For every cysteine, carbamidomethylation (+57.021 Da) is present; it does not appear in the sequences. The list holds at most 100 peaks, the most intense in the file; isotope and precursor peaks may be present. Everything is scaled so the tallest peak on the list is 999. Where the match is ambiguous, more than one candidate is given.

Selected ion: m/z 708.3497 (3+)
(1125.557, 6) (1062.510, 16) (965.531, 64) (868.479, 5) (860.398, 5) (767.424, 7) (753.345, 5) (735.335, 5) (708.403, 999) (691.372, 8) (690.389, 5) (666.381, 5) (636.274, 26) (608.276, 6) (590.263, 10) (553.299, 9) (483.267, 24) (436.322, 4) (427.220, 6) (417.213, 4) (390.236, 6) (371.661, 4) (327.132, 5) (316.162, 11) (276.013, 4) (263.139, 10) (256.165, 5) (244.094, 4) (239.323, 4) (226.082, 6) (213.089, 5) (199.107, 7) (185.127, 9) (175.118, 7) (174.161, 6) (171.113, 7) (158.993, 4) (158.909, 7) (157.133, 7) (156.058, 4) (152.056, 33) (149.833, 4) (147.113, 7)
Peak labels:
965.531  y9
483.267  y9²⁺
553.299  y5
147.113  y1
767.424  y7
226.082  b2-H2O
1125.557  y10
427.220  int. TPDL
390.236  y4
666.381  y6
753.345  b7-H2O
868.479  y8
327.132  b3-H2O
244.094  b2
Putative peptide: ENTPDLTVQCPTTIYGVSK
P(correct): 0.99
Mods: only the fixed ones
Elemental formula: C91H147N23O33S
Share of listed intensity explained: 11%
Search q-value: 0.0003
Taxon: Caenorhabditis elegans
Measured neutral mass: 2122.027 Da
Order not shown by the fragments: E1-N2, T3-Q9, G16-S18

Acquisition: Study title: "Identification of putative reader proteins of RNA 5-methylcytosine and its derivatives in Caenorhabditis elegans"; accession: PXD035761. Material from Caenorhabditis elegans was analysed. Conditions of this sample: material: whole worm lysate, RNA bait pulldown; time: gravid adult; medium: NGM plates with E. coli HB101. The digest was prepared with trypsin. Analysis was carried out on Q Exactive. Fragments with a clear isotope pattern were recalculated as singly charged ions.